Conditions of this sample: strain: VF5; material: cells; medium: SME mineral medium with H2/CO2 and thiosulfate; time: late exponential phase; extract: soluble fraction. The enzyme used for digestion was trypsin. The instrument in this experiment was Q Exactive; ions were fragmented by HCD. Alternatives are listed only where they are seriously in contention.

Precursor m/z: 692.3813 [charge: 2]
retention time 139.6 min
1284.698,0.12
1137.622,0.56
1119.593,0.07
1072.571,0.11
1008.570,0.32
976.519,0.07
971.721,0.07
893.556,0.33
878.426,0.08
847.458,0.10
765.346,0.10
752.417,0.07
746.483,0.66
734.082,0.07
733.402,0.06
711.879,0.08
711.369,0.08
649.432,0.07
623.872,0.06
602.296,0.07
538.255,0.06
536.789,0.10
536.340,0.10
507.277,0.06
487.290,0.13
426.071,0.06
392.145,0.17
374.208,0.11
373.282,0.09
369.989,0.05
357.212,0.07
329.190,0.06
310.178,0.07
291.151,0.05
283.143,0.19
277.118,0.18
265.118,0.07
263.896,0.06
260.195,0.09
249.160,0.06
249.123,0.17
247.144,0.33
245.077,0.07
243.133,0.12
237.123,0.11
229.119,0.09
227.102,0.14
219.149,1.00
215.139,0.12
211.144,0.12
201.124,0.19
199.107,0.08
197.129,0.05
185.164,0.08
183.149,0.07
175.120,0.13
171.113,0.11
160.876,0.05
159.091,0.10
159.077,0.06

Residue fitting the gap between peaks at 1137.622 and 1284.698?
The separation is 147.076, consistent with phenylalanine (F) at residue mass 147.068.

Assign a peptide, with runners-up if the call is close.
VFEDFPLYLLK
Estimated probability: 99%
Also possible: none close

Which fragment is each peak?
260.195 is y2, 373.282 is y3, 536.340 is y4, 649.432 is y5, 746.483 is y6, 893.556 is y7, 1008.570 is y8, 1137.622 is y9, 1284.698 is y10, 247.144 is b2, 1119.593 is y9-H2O, 219.149 is a2, 183.149 is internal PL-CO, 211.144 is internal PL, 245.077 is internal ED, 249.123 is internal FE-CO, 277.118 is internal FE, 374.208 is internal PLY, 392.145 is internal FED, 487.290 is internal PLYL

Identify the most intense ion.
The ion a2 accounts for m/z 219.149: the first 2 residues (VF), charge 1+, minus CO.

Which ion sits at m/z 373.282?
The ion at m/z 373.282 is y3, corresponding to the last 3 residues (LLK), charge 1+.